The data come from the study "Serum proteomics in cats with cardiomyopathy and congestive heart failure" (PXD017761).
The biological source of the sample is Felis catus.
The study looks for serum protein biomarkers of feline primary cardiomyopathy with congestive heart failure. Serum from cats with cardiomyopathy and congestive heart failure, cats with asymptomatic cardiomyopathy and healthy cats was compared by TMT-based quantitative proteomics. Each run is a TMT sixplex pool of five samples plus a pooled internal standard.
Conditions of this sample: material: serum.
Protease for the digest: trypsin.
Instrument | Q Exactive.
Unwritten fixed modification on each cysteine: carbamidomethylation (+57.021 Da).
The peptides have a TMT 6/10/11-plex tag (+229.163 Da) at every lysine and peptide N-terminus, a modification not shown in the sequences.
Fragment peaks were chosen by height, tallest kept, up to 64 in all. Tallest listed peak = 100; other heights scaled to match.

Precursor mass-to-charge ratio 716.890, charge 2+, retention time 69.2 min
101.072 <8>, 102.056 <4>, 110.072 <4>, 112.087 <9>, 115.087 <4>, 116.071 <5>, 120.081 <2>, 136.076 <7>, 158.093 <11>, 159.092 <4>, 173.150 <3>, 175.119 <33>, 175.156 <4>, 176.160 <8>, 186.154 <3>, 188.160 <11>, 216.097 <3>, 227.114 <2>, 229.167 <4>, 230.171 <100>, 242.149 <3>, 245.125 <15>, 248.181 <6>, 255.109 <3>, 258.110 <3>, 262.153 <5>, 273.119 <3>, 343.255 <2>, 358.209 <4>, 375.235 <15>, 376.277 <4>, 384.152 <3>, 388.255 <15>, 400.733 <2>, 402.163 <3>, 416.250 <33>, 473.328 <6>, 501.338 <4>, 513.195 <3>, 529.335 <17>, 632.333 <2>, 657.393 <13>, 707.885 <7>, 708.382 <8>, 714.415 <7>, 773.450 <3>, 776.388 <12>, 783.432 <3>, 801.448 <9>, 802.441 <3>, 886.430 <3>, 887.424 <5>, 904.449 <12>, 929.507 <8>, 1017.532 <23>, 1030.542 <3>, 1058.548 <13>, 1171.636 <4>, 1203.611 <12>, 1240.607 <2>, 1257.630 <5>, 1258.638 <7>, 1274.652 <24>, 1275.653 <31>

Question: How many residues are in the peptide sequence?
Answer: It contains 10 residues.

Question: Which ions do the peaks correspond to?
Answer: 230.171 [intact tag] | 175.119 [y1] | 416.250 [b1] | 1017.532 [y9] | 529.335 [b2] | 375.235 [y3] | 245.125 [y2-NH3] | 388.255 [a1] | 1058.548 [b7] | 657.393 [b3] | 776.388 [y7] | 904.449 [y8] | 158.093 [y1-NH3] | 112.087 [imm R-NH3] | 801.448 [b5] | 101.072 [imm Q] | 929.507 [b6] | 708.382 [parent-NH3^2] | 707.885 [parent-H2O^2] | 714.415 [b4] | 262.153 [y2] | 887.424 [y8-NH3] | 102.056 [imm E] | 501.338 [a2] | 159.092 [imm W] | 358.209 [y3-NH3] | 1171.636 [b8] | 402.163 [GSQE internal] | 783.432 [b5-H2O] | 258.110 [QE internal] | 242.149 [LQ internal] | 216.097 [SQ internal] | 255.109 [QGS-H2O internal] | 773.450 [a5] | 273.119 [QGS internal] | 632.333 [y5]

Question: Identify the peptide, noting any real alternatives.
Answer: WLQGSQELSR, probability 99%

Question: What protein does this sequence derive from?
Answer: IgA constant region (A0A291NGR8), residues 296 to 305; number of other genes with the same peptide: 21.

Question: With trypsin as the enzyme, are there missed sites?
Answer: Missed cleavages: none.